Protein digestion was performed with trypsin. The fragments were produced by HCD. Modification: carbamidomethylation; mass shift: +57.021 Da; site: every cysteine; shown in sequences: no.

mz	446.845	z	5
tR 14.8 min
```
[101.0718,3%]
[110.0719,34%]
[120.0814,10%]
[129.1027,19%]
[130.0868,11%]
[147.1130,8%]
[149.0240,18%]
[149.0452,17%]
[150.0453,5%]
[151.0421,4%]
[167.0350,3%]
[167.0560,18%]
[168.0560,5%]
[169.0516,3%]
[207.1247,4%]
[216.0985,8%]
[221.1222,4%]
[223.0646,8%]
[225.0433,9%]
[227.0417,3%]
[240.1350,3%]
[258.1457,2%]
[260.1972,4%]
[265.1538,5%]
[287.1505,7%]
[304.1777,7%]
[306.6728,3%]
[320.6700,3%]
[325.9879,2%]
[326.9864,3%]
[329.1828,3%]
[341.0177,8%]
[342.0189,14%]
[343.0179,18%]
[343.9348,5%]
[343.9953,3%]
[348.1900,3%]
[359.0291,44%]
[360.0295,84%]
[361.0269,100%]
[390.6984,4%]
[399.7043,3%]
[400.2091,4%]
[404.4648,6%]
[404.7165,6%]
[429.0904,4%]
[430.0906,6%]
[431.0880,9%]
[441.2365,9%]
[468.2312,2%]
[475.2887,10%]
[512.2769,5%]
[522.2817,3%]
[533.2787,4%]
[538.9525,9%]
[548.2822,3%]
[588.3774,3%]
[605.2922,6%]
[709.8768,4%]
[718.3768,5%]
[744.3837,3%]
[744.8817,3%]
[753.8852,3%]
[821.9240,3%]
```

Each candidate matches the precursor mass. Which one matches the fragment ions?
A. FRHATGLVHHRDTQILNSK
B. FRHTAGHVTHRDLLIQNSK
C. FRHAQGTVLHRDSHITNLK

C
Matched b and y ions: 6 for A, 5 for B and 13 for C.

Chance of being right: 0.99
Annotation: Imm-Q (101.0718) | Imm-H (110.0719) | Imm-F (120.0814) | y1-18 (129.1027) | y1-17 (130.0868) | y1 (147.1130) | b3^2 (221.1222) | internal GTV-18 (240.1350) | internal GTV (258.1457) | y2 (260.1972) | b2-17 (287.1505) | b2 (304.1777) | b5^2 (320.6700) | internal ITN (329.1828) | b7-18^2 (390.6984) | b7^2 (399.7043) | b3 (441.2365) | y4 (475.2887) | b4 (512.2769) | internal LHRD (522.2817) | b14^3 (548.2822) | y5 (588.3774) | b12^2 (709.8768) | b13-18^2 (744.3837) | b13-17^2 (744.8817) | b14^2 (821.9240)